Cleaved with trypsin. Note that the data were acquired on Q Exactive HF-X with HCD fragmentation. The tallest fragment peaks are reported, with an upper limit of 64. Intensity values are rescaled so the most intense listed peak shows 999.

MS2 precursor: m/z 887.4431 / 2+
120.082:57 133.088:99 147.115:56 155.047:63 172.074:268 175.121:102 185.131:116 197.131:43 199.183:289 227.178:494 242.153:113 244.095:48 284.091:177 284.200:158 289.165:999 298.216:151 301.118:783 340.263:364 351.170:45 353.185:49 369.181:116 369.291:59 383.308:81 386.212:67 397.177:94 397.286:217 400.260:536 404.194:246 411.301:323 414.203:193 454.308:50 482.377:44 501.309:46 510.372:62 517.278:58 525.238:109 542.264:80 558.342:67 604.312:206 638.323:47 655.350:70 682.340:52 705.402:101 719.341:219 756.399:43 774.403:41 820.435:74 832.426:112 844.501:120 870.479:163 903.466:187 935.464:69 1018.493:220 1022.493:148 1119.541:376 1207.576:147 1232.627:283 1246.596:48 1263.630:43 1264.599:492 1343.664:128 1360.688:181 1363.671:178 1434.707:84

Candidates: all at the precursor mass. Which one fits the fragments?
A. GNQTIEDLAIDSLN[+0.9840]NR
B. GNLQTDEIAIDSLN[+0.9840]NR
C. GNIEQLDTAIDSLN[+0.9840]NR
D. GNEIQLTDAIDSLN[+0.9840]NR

Best fit: D

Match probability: 0.98
Peak assignments: 155.047 [b_2-17]; 172.074 [b_2]; 175.121 [y_1]; 185.131 [AI internal]; 242.153 [IQ internal]; 244.095 [NE internal]; 284.091 [b_3-17]; 289.165 [y_2]; 301.118 [b_3]; 397.177 [b_4-17]; 404.194 [y_3]; 414.203 [b_4]; 517.278 [y_4]; 525.238 [b_5-17]; 542.264 [b_5]; 604.312 [y_5]; 638.323 [b_6-17]; 655.350 [b_6]; 719.341 [y_6]; 756.399 [b_7]; 832.426 [y_7]; 903.466 [y_8]; 1018.493 [y_9]; 1119.541 [y_10]; 1232.627 [y_11]; 1343.664 [y_12-17]; 1360.688 [y_12]